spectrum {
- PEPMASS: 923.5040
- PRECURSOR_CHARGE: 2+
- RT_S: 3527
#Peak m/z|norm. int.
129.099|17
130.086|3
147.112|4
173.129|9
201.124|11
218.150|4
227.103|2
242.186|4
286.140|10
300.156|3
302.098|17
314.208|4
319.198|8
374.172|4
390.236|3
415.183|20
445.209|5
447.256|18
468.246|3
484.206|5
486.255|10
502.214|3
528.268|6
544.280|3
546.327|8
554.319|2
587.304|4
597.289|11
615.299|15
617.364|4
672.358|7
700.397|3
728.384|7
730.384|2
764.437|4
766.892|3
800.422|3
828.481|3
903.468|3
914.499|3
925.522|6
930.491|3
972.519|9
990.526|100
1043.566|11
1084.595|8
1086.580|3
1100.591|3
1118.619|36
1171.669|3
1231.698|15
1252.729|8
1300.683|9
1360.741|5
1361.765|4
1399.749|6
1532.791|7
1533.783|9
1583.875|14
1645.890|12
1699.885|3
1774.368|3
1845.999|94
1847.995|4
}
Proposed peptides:
- SLLD[+57.0215]ELKPEFAVGATAK (0.90)
Theoretical neutral mass: 1844.9884 Da | Precursor mass error: +2.7 ppm | Matched intensity: 83% | Bond coverage: 14 of 16 | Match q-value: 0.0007 | Measured neutral mass: 1844.993 Da
Identified fragments:
130.086,y1-NH3
147.112,y1
173.129,a2
201.124,b2
218.150,y2
227.103,PE internal
242.186,LK internal
286.140,LD[+57.0215] internal
302.098,D[+57.0215]E internal
314.208,b3
319.198,y3
374.172,PEF internal
390.236,y4
415.183,LD[+57.0215]E internal
445.209,PEFA internal
447.256,y5
468.246,b4-H2O
486.255,b4
528.268,LLD[+57.0215]E internal
544.280,PEFAV internal
546.327,y6
587.304,a5
597.289,b5-H2O
615.299,b5
617.364,y7
672.358,y13-NH3++
728.384,b6
764.437,y8
766.892,y14++
914.499,precursor-H2O++
972.519,y10-H2O
990.526,y10
1100.591,y11-H2O
1118.619,y11
1231.698,y12
1300.683,b11
1360.741,y13
1399.749,b12
1532.791,y14
1533.783,y14 isotope
1645.890,y15
1699.885,b16
1845.999,precursor

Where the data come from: Species: Candida albicans. Sample details: strain: T0; genotype: wild type; material: cells; medium: YPD; time: exponential phase (OD 1.0-1.5). The enzyme used for digestion was trypsin. Spectra were acquired on Q Exactive.